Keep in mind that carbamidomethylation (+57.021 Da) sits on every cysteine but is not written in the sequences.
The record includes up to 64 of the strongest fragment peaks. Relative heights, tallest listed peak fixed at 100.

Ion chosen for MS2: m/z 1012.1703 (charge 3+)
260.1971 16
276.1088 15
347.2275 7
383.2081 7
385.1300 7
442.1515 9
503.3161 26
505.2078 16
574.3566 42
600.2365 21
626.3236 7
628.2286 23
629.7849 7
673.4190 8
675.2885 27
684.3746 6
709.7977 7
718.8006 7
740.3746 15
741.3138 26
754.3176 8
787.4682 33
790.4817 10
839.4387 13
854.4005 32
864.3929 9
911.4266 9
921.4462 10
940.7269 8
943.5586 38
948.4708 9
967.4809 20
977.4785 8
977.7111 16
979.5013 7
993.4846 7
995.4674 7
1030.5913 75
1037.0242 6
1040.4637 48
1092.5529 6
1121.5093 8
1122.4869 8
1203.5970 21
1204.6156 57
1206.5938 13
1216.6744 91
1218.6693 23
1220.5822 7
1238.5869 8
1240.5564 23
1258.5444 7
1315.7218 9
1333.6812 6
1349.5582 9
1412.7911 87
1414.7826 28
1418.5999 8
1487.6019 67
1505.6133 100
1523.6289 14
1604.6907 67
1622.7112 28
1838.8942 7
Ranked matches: {"SCHGWILGEHGDSSVPVWSGVNVAGVSLK": "99%"}
Calculated mass: 3033.4767 Da | Mass error: +4.1 ppm | Intensity explained: 64% | Precursor neutral mass: 3033.489 Da | Specificity: one end was not made by the enzyme | Order not fixed by the main ion series: S1-H3, H10-D12, G20-V21, G25-V26, L28-K29
Peak annotations: y2 = 260.1971, y3 = 347.2275, PVW internal = 383.2081, b3 = 385.1300, b4 = 442.1515, y5 = 503.3161, y6 = 574.3566, a5 = 600.2365, b5 = 628.2286, y7 = 673.4190, b12^2+ = 675.2885, b13-18^2+ = 709.7977, b13^2+ = 718.8006, b6 = 741.3138, y8 = 787.4682, b7 = 854.4005, b8 = 911.4266, y10 = 943.5586, y11 = 1030.5913, b9 = 1040.4637, y12 = 1216.6744, y13 = 1315.7218, b12 = 1349.5582, y14 = 1412.7911, b13-18 = 1418.5999, b14-18 = 1505.6133, b14 = 1523.6289, b15-18 = 1604.6907, b15 = 1622.7112

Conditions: Species: Ovis aries. Sample conditions: material: primary lymphatic muscle cells (cultured); medium: DMEM high glucose with 10% fetal bovine serum; pooling: cells pooled from three sheep by leg of origin. The proteins were cleaved with trypsin. Instrument: Q Exactive.